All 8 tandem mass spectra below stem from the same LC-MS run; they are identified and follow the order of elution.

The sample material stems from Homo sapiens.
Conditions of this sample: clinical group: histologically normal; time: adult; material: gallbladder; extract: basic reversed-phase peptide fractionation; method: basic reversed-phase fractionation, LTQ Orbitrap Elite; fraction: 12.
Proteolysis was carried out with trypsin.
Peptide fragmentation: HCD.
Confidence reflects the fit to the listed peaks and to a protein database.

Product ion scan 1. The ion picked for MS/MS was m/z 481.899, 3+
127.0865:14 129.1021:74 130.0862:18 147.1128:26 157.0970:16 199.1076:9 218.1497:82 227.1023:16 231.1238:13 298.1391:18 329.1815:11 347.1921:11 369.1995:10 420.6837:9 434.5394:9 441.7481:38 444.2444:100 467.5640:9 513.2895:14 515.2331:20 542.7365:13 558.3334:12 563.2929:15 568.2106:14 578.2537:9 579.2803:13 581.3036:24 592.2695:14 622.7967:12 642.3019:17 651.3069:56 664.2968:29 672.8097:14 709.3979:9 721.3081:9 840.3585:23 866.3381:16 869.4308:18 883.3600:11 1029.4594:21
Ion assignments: 444.2444 is y4, 218.1497 is y2, 129.1021 is y1-H2O, 651.3069 is y11++, 147.1128 is y1, 581.3036 is y5, 1029.4594 is y8, 515.2331 is y8++, 298.1391 is PEA internal, 869.4308 is y7, 130.0862 is y1-NH3, 642.3019 is y11-H2O++, 227.1023 is PE internal, 563.2929 is y5-H2O, 579.2803 is y9++, 622.7967 is y10++, 329.1815 is y3-H2O, 347.1921 is y3, 434.5394 is y11+++, 199.1076 is PE-CO internal, 709.3979 is y6
Match: [Carbamyl]-VGSKC[Carbamidomethyl]C[Carbamidomethyl]KHPEAK [99%]
Theoretical neutral mass: 1442.6759 Da
Share of listed intensity explained: 67%

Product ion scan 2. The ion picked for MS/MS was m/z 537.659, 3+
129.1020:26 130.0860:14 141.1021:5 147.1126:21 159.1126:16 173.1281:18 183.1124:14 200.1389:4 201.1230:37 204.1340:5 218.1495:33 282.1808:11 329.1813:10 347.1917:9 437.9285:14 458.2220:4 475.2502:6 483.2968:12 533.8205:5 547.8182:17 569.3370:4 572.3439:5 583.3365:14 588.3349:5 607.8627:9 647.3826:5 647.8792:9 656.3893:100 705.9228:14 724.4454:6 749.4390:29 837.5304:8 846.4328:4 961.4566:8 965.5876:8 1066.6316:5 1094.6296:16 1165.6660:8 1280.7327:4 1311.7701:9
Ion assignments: 656.3893 is y12++, 201.1230 is b2, 218.1495 is y2, 749.4390 is y14++, 129.1020 is y1-H2O, 147.1126 is y1, 173.1281 is a2, 437.9285 is y12+++, 130.0860 is y1-NH3, 183.1124 is b2-H2O, 705.9228 is y13++, 282.1808 is b3-H2O, 329.1813 is y3-H2O, 607.8627 is y11++, 647.8792 is y12-NH3++, 347.1917 is y3, 1311.7701 is y12, 475.2502 is y4, 588.3349 is y5, 647.3826 is y12-H2O++, 572.3439 is y10++, 200.1389 is y2-H2O, 458.2220 is y4-NH3
Match: ISVPAKRTGILQEAK [99%]
Theoretical neutral mass: 1609.9515 Da
Share of listed intensity explained: 74%

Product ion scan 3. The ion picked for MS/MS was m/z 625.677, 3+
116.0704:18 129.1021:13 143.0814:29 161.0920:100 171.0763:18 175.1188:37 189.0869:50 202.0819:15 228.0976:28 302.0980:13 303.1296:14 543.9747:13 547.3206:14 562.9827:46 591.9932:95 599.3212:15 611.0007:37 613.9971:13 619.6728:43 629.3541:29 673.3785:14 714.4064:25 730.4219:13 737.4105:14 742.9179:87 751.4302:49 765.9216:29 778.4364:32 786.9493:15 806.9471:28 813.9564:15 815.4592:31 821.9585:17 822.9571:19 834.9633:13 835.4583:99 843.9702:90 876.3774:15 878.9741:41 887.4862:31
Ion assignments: 161.0920 is a2, 835.4583 is y18-NH3++, 591.9932 is y19+++, 843.9702 is y18++, 742.9179 is y15-NH3++, 189.0869 is b2, 751.4302 is y15++, 562.9827 is y18+++, 619.6728 is parent-H2O+++, 878.9741 is y19-NH3++, 175.1188 is y1, 778.4364 is y16-NH3++, 887.4862 is y19++, 815.4592 is y17++, 629.3541 is y12-NH3++, 228.0976 is b3-H2O, 806.9471 is y17-NH3++, 714.4064 is y14-NH3++, 171.0763 is b2-H2O, 786.9493 is y16++, 202.0819 is SGG internal, 547.3206 is y5, 303.1296 is b4, 834.9633 is y18-H2O++, 543.9747 is y17+++
Match: TSGGAGGLGSLRASRLGTTR [90%]
Theoretical neutral mass: 1874.0082 Da
Share of listed intensity explained: 79%

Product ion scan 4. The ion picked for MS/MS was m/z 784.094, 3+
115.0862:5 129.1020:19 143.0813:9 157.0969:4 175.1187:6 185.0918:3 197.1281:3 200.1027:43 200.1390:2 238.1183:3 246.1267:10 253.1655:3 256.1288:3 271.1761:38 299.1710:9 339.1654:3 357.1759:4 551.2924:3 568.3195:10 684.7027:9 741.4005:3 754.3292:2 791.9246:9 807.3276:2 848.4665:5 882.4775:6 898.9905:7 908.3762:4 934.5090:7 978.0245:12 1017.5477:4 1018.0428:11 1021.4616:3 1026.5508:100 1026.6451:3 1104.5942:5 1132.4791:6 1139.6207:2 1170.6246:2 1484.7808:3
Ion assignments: 1026.5508 is y19++, 200.1027 is b3, 271.1761 is a4, 129.1020 is GV-CO internal, 978.0245 is y18++, 1018.0428 is y19-NH3++, 568.3195 is y5, 143.0813 is b2, 791.9246 is b16++, 299.1710 is b4, 898.9905 is y16++, 934.5090 is y17++, 175.1187 is y1, 882.4775 is y9, 848.4665 is y15++, 1104.5942 is y21++, 115.0862 is a2, 1017.5477 is y19-H2O++, 357.1759 is PSAT internal, 157.0969 is GV internal, 197.1281 is VP internal, 551.2924 is y5-NH3, 185.0918 is PS internal, 741.4005 is y13++, 256.1288 is PSA internal, 238.1183 is PSA-H2O internal, 1139.6207 is y11
Match: AAGVPSATITWRKEGGSLPPQAR [99%]
Theoretical neutral mass: 2349.2553 Da
Share of listed intensity explained: 86%

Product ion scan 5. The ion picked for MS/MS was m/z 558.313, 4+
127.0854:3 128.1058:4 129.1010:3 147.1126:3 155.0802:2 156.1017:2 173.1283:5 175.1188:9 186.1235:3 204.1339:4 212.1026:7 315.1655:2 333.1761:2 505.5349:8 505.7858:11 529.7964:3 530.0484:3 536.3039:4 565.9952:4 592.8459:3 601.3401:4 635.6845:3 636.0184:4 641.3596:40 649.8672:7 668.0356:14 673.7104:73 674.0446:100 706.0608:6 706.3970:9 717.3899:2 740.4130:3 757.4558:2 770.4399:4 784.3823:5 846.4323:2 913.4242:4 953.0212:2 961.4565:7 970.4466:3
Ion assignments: 674.0446 is y18+++ M+1, 673.7104 is y18+++, 641.3596 is y17+++, 505.7858 is y18++++ M+1, 706.3970 is y19+++ M+1, 175.1188 is y1, 505.5349 is y18++++, 649.8672 is y12++, 212.1026 is b3, 706.0608 is y19+++, 536.3039 is y10++, 565.9952 is y15+++, 601.3401 is y6, 770.4399 is y14++, 592.8459 is y11++, 529.7964 is y19++++, 740.4130 is y7-NH3, 530.0484 is y19++++ M+1, 127.0854 is GP-CO internal, 953.0212 is y17-NH3++, 315.1655 is NLS internal, 155.0802 is GP internal
Match: GGPPPERQINLSNIRAGNLAR [99%]
Theoretical neutral mass: 2229.2090 Da
Share of listed intensity explained: 81%

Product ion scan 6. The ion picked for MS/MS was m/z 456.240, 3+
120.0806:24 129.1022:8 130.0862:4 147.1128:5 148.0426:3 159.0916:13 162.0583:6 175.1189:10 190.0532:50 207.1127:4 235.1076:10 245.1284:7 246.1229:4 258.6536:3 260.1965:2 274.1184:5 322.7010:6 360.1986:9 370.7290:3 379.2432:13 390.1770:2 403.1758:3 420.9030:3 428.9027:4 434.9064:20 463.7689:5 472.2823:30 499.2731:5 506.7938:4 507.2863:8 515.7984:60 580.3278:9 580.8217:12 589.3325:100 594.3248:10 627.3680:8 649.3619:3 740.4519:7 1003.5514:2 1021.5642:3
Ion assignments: 589.3325 is y10++, 515.7984 is y9++, 190.0532 is b1, 472.2823 is y8++, 120.0806 is immonium F, 434.9064 is parent-CH4SO+++, 379.2432 is y7++, 159.0916 is immonium W, 580.8217 is y10-NH3++, 175.1189 is y1, 235.1076 is FS internal, 580.3278 is y10-H2O++, 360.1986 is y4, 627.3680 is y6-NH3, 507.2863 is y9-NH3++, 740.4519 is y7-NH3, 322.7010 is y6++, 162.0583 is a1, 499.2731 is y5-NH3, 463.7689 is y8-NH3++, 274.1184 is SW internal, 506.7938 is y9-H2O++, 207.1127 is FS-CO internal, 246.1229 is SW-CO internal, 258.6536 is y5++, 370.7290 is y7-NH3++
Match: [Acetyl]-M[Oxidation]FSWLKRGGAR [99%]
Theoretical neutral mass: 1365.6976 Da
Share of listed intensity explained: 88%

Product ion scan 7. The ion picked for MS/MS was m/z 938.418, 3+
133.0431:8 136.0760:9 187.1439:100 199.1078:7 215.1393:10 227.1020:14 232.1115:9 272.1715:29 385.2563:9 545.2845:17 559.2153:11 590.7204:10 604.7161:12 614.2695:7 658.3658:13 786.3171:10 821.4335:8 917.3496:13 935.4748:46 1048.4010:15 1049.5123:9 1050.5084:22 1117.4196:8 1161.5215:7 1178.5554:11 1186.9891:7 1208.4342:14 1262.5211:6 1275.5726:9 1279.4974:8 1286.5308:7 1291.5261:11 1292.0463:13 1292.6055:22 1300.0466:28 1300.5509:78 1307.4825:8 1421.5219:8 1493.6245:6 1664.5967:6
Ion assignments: 187.1439 is a2, 1300.5509 is y22++ M+1, 935.4748 is y8, 272.1715 is y2, 1300.0466 is y22++, 1292.6055 is y11, 1050.5084 is y9, 545.2845 is y4, 227.1020 is PE internal, 658.3658 is y5, 1291.5261 is y22-NH3++, 1178.5554 is y10, 215.1393 is b2, 385.2563 is y3, 1275.5726 is y11-NH3, 136.0760 is immonium Y, 133.0431 is immonium C(cam), 821.4335 is y6, 614.2695 is PEAC[Carbamidomethyl]R internal, 199.1078 is PE-CO internal, 1161.5215 is y10-NH3, 1186.9891 is y20++, 1262.5211 is b11
Match: TIPEAC[Carbamidomethyl]RGDMMC[Carbamidomethyl]VNQN[Deamidated]GGYLC[Carbamidomethyl]IPR [95%]
Theoretical neutral mass: 2812.2223 Da
Share of listed intensity explained: 74%

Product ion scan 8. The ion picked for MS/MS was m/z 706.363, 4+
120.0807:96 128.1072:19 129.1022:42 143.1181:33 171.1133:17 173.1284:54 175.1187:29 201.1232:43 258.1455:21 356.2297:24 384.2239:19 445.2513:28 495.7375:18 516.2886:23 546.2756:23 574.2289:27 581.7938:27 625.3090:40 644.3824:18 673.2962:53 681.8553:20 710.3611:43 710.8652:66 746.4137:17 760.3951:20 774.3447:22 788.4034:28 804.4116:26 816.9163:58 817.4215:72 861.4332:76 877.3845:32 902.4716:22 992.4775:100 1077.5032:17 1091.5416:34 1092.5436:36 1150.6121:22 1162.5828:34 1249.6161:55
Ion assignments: 992.4775 is y10, 120.0807 is immonium F, 861.4332 is y9, 817.4215 is y18++ M+1, 710.8652 is y15++ M+1, 816.9163 is y18++, 1249.6161 is y13, 173.1284 is a2, 201.1232 is b2, 710.3611 is y15++, 625.3090 is y13++, 1092.5436 is y11 M+1, 1091.5416 is y11, 1162.5828 is y12, 143.1181 is AV-CO internal, 175.1187 is y1, 445.2513 is y5, 788.4034 is y17++, 574.2289 is PGSTC[Carbamidomethyl]A internal, 581.7938 is y12++, 804.4116 is y8, 516.2886 is y6, 546.2756 is y11++, 774.3447 is b8, 258.1455 is GLS internal, 681.8553 is y14++, 644.3824 is y7, 171.1133 is AV internal, 1077.5032 is b11
Match: VTPGSTC[Carbamidomethyl]AVFGLGGVGLSAVMGC[Carbamidomethyl]KAAGAAR [99%]
Theoretical neutral mass: 2821.4037 Da
Share of listed intensity explained: 80%